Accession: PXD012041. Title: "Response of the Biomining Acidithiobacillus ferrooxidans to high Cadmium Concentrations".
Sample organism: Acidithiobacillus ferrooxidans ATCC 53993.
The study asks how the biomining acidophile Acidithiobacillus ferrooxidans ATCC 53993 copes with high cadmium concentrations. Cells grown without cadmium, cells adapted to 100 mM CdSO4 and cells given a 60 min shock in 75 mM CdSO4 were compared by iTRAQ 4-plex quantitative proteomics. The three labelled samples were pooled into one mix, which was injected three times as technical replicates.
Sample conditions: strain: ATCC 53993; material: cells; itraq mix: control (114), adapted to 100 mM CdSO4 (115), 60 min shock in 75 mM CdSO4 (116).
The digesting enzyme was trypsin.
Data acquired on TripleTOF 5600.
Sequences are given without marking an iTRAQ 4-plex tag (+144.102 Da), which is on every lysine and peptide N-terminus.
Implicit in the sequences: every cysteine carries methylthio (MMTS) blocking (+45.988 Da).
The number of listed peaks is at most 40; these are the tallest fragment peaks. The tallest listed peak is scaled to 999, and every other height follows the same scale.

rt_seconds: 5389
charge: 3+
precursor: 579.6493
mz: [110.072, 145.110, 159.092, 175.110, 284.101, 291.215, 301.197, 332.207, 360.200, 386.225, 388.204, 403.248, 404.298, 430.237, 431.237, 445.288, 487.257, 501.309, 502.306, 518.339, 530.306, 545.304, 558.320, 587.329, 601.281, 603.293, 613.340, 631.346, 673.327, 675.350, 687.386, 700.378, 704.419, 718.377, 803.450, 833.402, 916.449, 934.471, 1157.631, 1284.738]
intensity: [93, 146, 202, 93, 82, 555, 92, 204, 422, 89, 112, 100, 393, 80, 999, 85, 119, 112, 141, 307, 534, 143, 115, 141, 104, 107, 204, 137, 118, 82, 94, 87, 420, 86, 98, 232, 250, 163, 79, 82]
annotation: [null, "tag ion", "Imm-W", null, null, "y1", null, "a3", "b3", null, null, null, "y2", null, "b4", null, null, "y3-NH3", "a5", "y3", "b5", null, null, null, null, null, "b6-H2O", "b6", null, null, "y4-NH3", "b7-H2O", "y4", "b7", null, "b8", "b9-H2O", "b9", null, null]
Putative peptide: SGAAVTSDTVWNLK, firm, 99%
Molecular formula: C71[13C]6H125N19[15N]2O24
Theoretical neutral mass: 1735.9348 Da
Matched intensity: 74%
Bond coverage: 11 of 13
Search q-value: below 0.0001
Precursor neutral mass: 1735.926 Da
Residues the ladder does not order: S1-A3